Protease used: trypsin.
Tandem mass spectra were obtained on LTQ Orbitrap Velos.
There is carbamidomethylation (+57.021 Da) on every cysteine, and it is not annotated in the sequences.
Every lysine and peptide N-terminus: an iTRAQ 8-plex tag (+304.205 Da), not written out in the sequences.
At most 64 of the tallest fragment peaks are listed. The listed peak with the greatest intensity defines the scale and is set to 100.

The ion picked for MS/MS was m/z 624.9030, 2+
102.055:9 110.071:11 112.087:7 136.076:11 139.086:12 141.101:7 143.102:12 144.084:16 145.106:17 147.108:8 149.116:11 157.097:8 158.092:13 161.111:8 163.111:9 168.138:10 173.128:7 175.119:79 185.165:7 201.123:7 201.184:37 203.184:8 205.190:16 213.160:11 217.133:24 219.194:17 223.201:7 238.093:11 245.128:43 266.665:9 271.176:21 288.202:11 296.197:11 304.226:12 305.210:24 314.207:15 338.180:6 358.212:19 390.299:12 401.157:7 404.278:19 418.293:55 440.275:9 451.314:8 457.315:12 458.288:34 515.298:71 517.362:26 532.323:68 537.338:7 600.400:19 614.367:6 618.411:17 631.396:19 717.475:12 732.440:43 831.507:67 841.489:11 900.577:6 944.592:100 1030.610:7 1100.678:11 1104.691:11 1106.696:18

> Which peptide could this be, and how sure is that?
IVTVPFLR [confident, 99%]

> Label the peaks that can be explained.
- immonium R-NH3, 112.087
- y1-NH3+, 158.092
- internal-VT-CO, 173.128
- y1+, 175.119
- internal-VT, 201.123
- internal-PF-CO, 217.133
- internal-PF, 245.128
- y4++, 266.665
- y2-NH3+, 271.176
- y2+, 288.202
- tag ion, 305.210
- y6-NH3++, 358.212
- a1+, 390.299
- b1+, 418.293
- y4-NH3+, 515.298
- b2+, 517.362
- y4+, 532.323
- b3-H2O+, 600.400
- y5-NH3+, 614.367
- b3+, 618.411
- y5+, 631.396
- b4+, 717.475
- y6+, 732.440
- y7+, 831.507